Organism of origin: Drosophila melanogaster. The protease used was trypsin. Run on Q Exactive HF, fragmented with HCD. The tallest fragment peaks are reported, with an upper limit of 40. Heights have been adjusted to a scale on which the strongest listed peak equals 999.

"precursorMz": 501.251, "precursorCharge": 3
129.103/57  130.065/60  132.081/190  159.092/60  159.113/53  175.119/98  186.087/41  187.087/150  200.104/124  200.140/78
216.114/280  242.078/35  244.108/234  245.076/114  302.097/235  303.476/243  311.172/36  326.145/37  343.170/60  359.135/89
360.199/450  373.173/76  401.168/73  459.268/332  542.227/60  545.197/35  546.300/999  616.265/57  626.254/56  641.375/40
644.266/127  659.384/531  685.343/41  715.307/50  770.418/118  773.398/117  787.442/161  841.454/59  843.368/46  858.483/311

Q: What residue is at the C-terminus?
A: Arginine, i.e. R.

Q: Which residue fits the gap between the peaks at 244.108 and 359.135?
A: Subtraction gives 115.027, which matches the residue mass of aspartate (D) (115.027).

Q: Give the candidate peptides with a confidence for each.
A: GWDEGVAQLSVGQR, 99%

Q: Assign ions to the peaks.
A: 175.119 (y1); 360.199 (y3); 459.268 (y4); 546.300 (y5); 659.384 (y6); 787.442 (y7); 858.483 (y8); 244.108 (b2); 359.135 (b3); 545.197 (b5); 644.266 (b6); 715.307 (b7); 843.368 (b8); 343.170 (y3-NH3); 641.375 (y6-H2O); 770.418 (y7-NH3); 841.454 (y8-NH3); 626.254 (b6-H2O); 216.114 (a2); 186.087 (int. GQ); 200.104 (int. AQ); 245.076 (int. DE); 302.097 (int. DEG); 401.168 (int. DEGV); 159.092 (W immonium)

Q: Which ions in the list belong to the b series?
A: b2, b3, b5, b6, b7 and b8.

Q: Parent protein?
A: Peptidyl-prolyl cis-trans isomerase Fkbp12 (Fkbp12, P48375), residues 59 to 72.

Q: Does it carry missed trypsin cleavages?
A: No missed cleavages.